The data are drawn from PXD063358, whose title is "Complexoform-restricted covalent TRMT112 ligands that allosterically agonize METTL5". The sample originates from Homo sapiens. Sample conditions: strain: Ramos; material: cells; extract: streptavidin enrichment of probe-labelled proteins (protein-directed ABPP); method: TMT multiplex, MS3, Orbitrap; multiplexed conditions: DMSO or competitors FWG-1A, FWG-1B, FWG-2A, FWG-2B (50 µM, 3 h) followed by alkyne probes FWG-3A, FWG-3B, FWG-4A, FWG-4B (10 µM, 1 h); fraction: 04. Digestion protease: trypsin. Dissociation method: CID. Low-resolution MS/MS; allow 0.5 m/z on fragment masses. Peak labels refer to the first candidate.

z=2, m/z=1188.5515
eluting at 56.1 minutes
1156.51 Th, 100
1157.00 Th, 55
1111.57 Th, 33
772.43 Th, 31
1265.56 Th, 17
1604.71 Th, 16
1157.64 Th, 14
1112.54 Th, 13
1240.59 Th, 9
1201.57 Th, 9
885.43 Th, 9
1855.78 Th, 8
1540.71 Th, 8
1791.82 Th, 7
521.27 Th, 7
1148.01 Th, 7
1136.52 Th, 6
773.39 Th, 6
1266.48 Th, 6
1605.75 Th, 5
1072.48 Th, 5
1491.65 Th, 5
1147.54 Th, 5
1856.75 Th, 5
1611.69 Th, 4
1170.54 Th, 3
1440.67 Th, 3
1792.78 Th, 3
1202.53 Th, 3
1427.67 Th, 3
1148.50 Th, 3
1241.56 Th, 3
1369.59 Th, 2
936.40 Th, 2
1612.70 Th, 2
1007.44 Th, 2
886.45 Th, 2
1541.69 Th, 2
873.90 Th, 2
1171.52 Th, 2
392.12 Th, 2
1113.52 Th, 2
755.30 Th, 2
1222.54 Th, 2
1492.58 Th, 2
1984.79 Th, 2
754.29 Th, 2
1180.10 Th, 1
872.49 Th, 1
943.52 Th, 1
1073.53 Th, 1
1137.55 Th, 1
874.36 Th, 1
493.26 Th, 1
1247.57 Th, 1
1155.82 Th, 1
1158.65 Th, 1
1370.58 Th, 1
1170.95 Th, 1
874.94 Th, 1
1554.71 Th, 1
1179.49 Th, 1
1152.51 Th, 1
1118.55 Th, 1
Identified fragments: y6 772.43 | y7 885.43 | y9 1111.57 | y10 1240.59 | y11 1369.59 | y12 1440.67 | y14 1611.69 | y16 1855.78 | b2 521.27 | b6 936.40 | b7 1007.44 | b8 1136.52 | b9 1265.56 | b11 1491.65 | b12 1604.71 | y10-H2O 1222.54 | b9-H2O 1247.57 | a2 493.26 | y6 iso1 773.39 | y7 iso1 886.45 | y9 iso1 1112.54 | b8 iso1 1137.55 | y10 iso1 1241.56 | b9 iso1 1266.48 | y11 iso1 1370.58 | b11 iso1 1492.58 | b12 iso1 1605.75 | y14 iso1 1612.70 | y16 iso1 1856.75
Candidate: [+304.2071]-SEPM[+15.9949]GNAEEPEIPYSYSR (0.99)
Elemental formula: C96[13C]7H155N23[15N]2O37S; Calculated monoisotopic mass: 2375.0912 Da; Precursor error: -1.2 ppm; Matched intensity: 45%; Species: Homo sapiens; Neutral mass: 2375.088 Da; Stretches of unproven order: S1-E2, P3-M4, G5-N6, P10-E11, P13-R18